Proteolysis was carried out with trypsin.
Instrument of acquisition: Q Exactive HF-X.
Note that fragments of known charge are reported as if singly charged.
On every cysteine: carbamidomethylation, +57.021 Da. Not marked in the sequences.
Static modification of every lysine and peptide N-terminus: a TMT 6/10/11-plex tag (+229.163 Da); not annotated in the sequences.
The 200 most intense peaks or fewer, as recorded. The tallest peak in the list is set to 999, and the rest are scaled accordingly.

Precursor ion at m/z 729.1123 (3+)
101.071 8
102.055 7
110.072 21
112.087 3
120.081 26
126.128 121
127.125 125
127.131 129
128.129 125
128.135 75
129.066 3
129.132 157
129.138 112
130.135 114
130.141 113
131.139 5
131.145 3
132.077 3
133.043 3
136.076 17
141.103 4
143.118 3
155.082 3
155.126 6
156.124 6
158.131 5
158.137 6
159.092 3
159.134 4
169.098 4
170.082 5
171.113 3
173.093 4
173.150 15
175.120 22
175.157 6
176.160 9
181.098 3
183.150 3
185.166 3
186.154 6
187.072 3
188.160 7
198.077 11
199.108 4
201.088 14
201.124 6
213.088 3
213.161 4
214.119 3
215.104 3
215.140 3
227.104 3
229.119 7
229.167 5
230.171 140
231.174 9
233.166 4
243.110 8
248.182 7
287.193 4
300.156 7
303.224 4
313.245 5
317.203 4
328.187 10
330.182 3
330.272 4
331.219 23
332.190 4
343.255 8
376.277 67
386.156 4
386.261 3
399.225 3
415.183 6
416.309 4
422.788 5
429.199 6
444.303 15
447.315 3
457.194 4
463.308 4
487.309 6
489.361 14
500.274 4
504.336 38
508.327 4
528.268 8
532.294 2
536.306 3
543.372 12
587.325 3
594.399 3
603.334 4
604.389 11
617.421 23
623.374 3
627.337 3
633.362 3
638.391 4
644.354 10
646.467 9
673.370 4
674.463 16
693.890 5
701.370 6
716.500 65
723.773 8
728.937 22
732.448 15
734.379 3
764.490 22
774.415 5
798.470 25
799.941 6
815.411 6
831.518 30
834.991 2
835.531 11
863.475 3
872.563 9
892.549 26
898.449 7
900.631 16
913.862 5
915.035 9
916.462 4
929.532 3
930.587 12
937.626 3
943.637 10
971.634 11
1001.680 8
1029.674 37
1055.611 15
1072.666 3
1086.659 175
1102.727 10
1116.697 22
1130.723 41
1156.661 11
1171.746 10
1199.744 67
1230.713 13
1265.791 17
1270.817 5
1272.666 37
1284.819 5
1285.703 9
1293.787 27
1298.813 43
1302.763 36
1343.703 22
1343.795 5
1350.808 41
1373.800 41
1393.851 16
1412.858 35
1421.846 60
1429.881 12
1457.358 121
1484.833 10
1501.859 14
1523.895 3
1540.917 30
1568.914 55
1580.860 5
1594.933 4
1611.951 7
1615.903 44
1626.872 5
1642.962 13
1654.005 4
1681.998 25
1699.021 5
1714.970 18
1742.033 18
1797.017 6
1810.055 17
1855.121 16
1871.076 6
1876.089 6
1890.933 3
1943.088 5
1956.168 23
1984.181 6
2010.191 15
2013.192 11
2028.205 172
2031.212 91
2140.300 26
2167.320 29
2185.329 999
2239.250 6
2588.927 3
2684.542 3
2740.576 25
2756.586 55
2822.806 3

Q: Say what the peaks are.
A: 376.277 (y1 +K), 504.336 (y2 +Q), 617.421 (y3 +L), 764.490 (y4 +F), 835.531 (y5 +A), 892.549 (y6 +G), 1055.611 (y7 +Y), 1156.661 (y8 +T), 1285.703 (y9 +E), 1642.962 (y10 +K), 1742.033 (y11 +V), 1855.121 (y12 +I), 331.219 (b1 +T), 444.303 (b2 +I), 543.372 (b3 +V), 900.631 (b4 +K), 1029.674 (b5 +E), 1130.723 (b6 +T), 1293.787 (b7 +Y), 1350.808 (b8 +G), 1421.846 (b9 +A), 1568.914 (b10 +F), 1681.998 (b11 +L), 1810.055 (b12 +Q), 487.309 (y2-17), 638.391 (b7-18^2), 303.224 (a1), 416.309 (a2), 1001.680 (a5), 1102.727 (a6), 1265.791 (a7), 1393.851 (a9), 1540.917 (a10), 1654.005 (a11), 2185.329 (parent), 101.071 (imm Q), 102.055 (imm E), 120.081 (imm F), 136.076 (imm Y), 230.171 (intact tag), 126.128 (reporter), 127.125 (reporter), 127.131 (reporter), 128.129 (reporter), 128.135 (reporter), 129.132 (reporter), 129.138 (reporter), 130.135 (reporter), 130.141 (reporter), 131.139 (reporter), 131.145 (reporter), 231.174 (intact tag isotope)

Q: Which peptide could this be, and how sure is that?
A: TIVKETYGAFLQK (0.99)

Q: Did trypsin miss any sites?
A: 1 missed: after K4.

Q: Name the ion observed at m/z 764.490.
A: Peak at m/z 764.490, assigned y4: the last 4 residues (FLQK), charge 1+.